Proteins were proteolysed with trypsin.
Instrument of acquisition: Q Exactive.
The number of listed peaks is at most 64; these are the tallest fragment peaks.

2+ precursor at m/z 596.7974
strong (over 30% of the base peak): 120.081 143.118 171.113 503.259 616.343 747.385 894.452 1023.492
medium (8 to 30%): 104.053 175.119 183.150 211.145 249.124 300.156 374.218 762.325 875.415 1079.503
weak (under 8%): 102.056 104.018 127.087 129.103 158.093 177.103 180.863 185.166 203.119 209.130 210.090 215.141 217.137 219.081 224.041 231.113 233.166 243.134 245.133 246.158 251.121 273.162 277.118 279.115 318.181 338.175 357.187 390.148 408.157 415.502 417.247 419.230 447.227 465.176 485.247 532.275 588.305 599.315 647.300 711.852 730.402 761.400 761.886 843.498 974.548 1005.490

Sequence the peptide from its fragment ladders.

The precursor at m/z 596.7974, charge 2+, has a neutral mass of 1191.580 Da.

y ladder as read from the C-terminus, with water plus a proton (19.018) as the base:
y1 175.119: +156.101 = R
y3 417.247: +242.128 = perhaps E + L/I, or K + N (order unknown)
y4 532.275: +115.028 = D
y5 647.300: +115.025 = D
y6 762.325: +115.025 = D
y7 875.415: +113.090 = L/I
y9 1079.503: +204.088 = perhaps F + G (order unknown)
How far from the last y ion to MH+? 113.08 = L/I

b ladder as read from the N-terminus, with a proton (1.007) as the base:
b2 171.113: +170.106 = perhaps A + V, or G + L/I (order unknown)
b3 318.181: +147.068 = F

Joining the ladders at b 171.113 and y 1079.503: 57.02 = G

Result: LGFLDDD<242.128>R, incomplete where a mass is shown. L = Leu or Ile.

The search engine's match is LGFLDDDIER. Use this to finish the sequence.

Gap 242.128 -> IE (242.127)
The peptide's calculated mass is 1191.577 Da.

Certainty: secure
Fragment annotation: 102.056 (E immonium), 120.081 (F immonium), 143.118 (a2), 158.093 (y1-NH3), 171.113 (b2), 175.119 (y1), 215.141 (IE-CO internal), 243.134 (IE internal), 318.181 (b3), 417.247 (y3), 532.275 (y4), 647.300 (y5), 762.325 (y6), 875.415 (y7), 1079.503 (y9)